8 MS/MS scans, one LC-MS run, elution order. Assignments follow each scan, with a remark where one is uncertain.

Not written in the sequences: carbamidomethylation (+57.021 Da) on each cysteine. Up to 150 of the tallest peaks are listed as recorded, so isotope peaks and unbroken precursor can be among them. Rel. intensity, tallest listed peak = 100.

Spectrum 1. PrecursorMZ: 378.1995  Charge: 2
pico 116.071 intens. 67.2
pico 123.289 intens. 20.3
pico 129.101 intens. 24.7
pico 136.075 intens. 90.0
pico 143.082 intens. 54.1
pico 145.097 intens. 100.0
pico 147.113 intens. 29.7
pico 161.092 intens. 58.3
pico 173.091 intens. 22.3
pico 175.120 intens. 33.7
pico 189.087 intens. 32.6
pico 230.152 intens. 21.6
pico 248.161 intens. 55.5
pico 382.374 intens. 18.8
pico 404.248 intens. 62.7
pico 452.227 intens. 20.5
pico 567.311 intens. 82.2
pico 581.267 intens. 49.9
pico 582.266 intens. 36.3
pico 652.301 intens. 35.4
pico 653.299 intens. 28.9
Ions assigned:
| m/z | ion |
|---|---|
| 147.113 | y1 |
| 248.161 | y2 |
| 404.248 | y4 |
| 567.311 | y5 |
| 189.087 | b2 |
| 129.101 | y1-H2O |
| 230.152 | y2-H2O |
| 161.092 | a2 |
| 136.075 | immonium Y |
Ranking:
1. STYGVTK, 80%

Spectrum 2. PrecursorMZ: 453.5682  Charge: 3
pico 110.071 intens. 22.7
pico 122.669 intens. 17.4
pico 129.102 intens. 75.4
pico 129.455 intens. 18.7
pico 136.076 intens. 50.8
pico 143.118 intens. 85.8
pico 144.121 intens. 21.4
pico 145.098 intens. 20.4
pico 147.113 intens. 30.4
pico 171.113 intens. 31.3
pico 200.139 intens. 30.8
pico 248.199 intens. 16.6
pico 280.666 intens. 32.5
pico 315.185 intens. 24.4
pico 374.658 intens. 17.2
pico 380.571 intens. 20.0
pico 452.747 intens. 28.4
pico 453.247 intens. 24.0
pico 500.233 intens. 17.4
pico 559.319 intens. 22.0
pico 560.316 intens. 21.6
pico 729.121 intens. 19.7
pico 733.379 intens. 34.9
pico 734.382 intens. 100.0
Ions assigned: -
Ranking: not identified

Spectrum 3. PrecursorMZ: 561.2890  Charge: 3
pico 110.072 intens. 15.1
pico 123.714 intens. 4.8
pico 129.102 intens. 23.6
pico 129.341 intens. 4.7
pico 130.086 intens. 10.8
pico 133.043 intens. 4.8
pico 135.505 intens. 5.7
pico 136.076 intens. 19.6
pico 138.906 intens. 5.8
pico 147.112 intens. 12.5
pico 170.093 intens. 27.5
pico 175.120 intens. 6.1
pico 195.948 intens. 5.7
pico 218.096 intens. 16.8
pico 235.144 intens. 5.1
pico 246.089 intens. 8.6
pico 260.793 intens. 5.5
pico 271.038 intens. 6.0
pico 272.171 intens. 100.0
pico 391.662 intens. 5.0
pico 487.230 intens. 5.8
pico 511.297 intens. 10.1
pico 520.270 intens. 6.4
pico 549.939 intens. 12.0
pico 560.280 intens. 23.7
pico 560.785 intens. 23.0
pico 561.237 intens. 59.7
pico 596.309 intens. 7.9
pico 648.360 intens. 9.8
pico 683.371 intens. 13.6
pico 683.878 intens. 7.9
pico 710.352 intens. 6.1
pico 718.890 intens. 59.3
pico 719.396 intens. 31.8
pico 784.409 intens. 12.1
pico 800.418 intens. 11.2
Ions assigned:
| m/z | ion |
|---|---|
| 147.112 | y1 |
| 511.297 | y5 |
| 648.360 | y6 |
| 683.371 | y12^2 |
| 718.890 | y13^2 |
| 784.409 | y14^2 |
| 246.089 | b2 |
| 129.102 | y1-H2O |
| 130.086 | y1-NH3 |
| 218.096 | a2 |
| 110.072 | immonium H |
| 136.076 | immonium Y |
| 683.878 | y12^2 13C |
| 719.396 | y13^2 13C |
Ranking:
1. NMATRPYSIHAHGVK, 90%

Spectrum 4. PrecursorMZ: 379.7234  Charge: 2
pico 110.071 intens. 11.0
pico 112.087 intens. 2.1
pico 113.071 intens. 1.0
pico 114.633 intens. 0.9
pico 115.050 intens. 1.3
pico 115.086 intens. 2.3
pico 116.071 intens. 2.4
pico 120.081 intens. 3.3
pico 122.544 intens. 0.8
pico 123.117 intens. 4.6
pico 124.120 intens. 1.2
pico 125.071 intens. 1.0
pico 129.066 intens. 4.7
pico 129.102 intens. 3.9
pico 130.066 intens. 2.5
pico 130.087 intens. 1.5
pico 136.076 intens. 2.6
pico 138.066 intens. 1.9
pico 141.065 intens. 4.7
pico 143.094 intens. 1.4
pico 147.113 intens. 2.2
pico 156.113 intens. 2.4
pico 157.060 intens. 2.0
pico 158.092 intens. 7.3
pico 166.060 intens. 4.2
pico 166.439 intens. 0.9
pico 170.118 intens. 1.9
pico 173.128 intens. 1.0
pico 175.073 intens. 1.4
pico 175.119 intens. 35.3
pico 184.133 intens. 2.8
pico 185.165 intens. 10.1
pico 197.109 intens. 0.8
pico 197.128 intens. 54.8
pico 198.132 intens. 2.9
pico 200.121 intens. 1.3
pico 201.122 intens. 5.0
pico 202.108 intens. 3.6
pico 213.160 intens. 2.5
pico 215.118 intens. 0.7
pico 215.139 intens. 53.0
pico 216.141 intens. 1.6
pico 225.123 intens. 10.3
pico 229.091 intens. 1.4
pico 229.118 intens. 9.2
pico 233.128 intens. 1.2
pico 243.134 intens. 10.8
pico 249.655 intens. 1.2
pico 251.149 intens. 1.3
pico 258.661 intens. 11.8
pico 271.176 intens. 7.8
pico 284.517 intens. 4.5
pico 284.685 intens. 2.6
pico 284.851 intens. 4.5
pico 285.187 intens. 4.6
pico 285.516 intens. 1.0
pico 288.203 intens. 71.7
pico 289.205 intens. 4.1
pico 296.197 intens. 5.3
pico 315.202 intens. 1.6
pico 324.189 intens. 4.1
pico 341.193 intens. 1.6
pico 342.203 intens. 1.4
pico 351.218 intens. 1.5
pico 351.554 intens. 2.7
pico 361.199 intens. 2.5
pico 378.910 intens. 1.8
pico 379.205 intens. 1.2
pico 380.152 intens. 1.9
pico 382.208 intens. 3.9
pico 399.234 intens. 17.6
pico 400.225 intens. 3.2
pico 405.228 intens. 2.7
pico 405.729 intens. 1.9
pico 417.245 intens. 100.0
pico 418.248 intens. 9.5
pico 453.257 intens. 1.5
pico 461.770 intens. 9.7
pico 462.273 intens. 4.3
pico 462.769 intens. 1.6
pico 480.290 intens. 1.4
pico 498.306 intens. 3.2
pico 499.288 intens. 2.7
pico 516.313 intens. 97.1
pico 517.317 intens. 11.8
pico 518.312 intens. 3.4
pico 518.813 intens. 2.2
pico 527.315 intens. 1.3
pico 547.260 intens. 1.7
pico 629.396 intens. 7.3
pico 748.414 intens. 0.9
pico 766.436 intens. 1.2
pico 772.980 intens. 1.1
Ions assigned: -
Ranking: no reliable match

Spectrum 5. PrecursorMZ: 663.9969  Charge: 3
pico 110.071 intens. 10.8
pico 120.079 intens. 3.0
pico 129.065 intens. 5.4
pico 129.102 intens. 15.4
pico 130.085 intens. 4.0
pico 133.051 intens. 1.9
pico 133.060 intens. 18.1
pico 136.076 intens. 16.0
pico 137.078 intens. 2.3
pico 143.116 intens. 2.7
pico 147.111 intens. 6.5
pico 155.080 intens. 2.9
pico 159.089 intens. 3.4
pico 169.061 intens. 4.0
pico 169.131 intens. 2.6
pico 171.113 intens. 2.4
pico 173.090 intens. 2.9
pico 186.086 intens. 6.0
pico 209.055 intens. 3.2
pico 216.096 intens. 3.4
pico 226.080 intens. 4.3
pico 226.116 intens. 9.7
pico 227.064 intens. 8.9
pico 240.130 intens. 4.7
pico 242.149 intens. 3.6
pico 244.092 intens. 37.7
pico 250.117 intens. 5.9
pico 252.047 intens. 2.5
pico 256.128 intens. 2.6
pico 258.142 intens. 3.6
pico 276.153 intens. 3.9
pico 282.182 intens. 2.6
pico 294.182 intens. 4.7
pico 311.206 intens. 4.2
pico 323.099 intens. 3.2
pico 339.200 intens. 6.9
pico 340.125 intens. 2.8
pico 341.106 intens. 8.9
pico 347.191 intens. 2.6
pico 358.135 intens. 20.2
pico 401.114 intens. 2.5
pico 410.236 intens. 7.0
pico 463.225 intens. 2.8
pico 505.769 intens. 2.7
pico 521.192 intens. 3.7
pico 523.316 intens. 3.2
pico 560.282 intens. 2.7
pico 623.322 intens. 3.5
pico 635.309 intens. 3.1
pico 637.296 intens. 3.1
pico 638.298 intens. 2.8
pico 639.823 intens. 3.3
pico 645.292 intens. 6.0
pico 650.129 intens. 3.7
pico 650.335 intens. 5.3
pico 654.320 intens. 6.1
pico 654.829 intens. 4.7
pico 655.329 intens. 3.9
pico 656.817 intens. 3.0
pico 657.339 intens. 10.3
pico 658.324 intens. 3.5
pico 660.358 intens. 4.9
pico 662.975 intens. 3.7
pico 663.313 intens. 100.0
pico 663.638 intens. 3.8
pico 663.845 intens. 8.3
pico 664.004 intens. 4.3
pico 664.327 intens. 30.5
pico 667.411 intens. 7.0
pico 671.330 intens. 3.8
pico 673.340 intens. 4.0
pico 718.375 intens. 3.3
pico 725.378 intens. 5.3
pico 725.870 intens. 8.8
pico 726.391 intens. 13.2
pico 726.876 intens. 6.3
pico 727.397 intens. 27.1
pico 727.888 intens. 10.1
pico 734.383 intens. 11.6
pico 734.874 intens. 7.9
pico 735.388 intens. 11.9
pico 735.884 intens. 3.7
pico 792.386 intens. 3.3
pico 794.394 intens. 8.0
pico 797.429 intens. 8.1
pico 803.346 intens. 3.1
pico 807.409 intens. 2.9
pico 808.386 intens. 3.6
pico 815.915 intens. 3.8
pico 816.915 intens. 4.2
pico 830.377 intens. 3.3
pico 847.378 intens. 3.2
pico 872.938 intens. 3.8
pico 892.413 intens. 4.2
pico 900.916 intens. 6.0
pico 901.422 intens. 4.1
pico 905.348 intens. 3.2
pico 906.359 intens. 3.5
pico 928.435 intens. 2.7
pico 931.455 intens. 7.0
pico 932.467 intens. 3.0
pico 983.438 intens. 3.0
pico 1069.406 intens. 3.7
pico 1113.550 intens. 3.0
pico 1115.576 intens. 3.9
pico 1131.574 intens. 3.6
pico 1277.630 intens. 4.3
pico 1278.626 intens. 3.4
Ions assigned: -
Ranking: none found

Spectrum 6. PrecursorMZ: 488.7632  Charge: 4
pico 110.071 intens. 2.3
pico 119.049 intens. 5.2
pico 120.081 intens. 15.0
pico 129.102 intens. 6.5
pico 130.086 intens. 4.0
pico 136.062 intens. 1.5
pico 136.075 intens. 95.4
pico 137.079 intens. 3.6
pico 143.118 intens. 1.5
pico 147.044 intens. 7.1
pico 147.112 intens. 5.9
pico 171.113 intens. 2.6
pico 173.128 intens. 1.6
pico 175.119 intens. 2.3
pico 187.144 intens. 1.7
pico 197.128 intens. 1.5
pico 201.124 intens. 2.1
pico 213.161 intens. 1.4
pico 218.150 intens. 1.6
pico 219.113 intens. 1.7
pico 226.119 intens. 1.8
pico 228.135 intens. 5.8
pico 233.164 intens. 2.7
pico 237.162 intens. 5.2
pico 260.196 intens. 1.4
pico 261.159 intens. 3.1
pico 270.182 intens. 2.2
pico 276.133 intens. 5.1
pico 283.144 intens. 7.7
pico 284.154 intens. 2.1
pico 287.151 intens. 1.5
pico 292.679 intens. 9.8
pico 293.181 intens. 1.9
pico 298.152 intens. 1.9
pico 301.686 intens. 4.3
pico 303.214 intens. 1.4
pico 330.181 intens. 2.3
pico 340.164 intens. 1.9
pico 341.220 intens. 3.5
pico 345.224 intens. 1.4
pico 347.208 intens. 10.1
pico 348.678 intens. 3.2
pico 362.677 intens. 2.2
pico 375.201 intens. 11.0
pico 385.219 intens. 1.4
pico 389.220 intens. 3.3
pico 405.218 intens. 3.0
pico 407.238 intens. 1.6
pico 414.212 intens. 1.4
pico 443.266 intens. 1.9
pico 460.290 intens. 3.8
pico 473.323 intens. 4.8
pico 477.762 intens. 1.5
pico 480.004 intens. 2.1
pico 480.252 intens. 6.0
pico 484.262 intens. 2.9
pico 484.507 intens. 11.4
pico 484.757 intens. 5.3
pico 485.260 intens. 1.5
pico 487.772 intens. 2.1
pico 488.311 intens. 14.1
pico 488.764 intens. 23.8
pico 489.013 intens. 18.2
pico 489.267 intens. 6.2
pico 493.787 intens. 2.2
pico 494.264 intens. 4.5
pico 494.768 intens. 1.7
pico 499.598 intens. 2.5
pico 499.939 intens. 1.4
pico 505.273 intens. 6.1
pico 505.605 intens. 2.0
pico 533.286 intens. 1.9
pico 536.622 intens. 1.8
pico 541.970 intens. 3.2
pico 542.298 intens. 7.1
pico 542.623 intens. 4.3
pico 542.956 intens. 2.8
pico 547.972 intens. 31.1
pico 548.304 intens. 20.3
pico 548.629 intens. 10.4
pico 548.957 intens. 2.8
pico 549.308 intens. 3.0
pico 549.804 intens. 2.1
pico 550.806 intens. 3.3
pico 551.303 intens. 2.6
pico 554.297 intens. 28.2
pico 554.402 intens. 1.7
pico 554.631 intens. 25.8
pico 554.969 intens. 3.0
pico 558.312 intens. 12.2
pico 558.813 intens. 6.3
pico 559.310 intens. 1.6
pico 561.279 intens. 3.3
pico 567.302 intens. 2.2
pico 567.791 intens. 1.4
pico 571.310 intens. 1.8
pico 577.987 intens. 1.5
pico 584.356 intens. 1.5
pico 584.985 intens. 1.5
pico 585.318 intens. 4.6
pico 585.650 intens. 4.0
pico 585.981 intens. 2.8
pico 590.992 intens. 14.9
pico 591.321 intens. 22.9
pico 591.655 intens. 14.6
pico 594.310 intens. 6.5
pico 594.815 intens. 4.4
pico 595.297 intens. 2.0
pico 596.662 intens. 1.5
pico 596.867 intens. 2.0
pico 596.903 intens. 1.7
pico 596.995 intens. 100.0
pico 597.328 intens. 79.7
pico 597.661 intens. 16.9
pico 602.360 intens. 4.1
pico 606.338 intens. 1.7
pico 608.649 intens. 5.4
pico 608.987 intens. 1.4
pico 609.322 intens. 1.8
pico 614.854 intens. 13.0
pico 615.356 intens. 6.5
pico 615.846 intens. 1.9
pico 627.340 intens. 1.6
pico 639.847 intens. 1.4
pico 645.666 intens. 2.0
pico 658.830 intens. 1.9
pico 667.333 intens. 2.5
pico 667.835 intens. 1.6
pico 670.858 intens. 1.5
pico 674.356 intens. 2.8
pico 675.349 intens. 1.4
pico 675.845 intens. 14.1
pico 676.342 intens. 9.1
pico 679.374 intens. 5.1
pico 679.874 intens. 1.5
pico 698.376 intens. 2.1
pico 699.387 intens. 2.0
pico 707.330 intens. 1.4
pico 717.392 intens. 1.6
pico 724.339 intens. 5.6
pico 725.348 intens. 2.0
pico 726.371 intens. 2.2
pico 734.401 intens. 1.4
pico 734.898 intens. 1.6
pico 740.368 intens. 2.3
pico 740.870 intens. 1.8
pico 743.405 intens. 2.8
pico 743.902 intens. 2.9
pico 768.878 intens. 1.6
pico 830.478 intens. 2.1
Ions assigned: -
Ranking: unassigned

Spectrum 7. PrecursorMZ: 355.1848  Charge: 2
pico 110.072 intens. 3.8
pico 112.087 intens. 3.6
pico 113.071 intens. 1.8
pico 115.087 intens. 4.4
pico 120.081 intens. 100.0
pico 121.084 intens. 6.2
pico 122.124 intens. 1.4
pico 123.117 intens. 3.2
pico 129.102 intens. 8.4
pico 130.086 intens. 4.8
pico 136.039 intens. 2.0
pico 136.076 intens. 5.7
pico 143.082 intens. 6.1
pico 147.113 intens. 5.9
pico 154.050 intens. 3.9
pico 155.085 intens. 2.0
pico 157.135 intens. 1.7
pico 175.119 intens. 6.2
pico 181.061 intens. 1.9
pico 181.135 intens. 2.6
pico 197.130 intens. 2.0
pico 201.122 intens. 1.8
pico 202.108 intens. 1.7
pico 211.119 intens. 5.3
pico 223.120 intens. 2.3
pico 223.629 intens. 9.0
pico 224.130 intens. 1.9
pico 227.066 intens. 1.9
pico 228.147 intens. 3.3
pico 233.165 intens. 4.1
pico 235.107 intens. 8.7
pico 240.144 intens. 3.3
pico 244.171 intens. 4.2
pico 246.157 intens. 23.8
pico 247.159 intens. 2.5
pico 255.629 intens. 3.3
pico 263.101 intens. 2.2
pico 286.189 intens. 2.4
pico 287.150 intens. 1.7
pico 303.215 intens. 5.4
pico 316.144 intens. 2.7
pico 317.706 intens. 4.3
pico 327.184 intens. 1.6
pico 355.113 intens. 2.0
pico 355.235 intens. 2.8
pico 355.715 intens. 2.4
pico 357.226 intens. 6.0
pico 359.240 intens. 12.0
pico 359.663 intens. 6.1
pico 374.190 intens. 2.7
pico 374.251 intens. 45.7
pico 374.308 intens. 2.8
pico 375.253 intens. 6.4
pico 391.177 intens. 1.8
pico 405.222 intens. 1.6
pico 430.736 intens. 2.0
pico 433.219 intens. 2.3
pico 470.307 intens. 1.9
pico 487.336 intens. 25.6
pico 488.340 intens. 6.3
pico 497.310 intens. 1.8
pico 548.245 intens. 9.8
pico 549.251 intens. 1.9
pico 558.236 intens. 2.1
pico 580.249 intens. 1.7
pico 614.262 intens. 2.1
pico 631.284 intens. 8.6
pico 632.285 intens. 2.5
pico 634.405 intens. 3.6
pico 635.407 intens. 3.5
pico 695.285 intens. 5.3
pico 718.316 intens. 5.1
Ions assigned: -
Ranking: none found

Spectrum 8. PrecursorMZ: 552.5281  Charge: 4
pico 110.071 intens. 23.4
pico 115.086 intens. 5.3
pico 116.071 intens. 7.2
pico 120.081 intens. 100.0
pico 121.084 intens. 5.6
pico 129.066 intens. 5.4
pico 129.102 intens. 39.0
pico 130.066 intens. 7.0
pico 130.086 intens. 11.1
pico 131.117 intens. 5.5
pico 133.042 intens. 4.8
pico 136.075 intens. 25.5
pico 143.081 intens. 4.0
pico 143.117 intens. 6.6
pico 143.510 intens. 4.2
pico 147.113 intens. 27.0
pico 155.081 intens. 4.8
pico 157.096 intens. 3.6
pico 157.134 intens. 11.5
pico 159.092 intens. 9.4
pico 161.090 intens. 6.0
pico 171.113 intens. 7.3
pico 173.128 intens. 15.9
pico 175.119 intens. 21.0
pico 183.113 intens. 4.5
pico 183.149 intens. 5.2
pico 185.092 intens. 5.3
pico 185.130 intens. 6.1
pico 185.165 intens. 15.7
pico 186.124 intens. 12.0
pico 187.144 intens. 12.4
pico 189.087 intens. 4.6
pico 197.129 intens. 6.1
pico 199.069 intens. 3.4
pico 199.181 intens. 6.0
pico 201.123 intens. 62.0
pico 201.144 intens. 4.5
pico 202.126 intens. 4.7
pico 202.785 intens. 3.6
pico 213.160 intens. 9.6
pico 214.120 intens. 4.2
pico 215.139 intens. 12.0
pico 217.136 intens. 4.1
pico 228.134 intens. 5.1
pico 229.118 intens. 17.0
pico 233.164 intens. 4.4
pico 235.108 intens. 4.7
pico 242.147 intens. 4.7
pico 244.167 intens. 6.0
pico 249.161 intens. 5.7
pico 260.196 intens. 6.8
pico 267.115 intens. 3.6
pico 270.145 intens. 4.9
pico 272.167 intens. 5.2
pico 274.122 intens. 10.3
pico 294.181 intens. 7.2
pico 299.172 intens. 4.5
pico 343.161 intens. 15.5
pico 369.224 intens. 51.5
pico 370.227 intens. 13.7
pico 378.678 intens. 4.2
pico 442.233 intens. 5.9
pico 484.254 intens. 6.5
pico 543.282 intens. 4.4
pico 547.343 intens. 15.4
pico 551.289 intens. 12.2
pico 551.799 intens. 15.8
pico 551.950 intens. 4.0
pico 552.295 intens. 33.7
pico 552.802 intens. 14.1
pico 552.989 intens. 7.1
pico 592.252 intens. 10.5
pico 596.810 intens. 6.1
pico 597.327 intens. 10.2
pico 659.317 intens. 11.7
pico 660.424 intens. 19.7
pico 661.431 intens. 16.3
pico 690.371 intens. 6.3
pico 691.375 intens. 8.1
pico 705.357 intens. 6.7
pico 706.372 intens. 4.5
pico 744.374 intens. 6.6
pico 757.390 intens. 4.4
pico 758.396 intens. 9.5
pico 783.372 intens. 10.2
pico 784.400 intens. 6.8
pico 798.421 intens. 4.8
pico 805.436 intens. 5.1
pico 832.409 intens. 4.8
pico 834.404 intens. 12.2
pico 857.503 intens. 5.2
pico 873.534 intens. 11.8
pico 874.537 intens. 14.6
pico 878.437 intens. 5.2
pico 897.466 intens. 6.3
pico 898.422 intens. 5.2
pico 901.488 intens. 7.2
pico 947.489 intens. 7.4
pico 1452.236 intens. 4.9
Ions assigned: -
Ranking: unidentified

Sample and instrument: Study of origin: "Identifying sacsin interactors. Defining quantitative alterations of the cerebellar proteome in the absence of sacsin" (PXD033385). The study's record names Homo sapiens and Mus musculus. Sample details: strain: C57BL/6; material: cerebellum; genotype: wild type; extract: whole tissue lysate (8 M urea); method: Orbitrap Exploris 480. Enzymatic digestion was performed using trypsin. Fragmentation: HCD.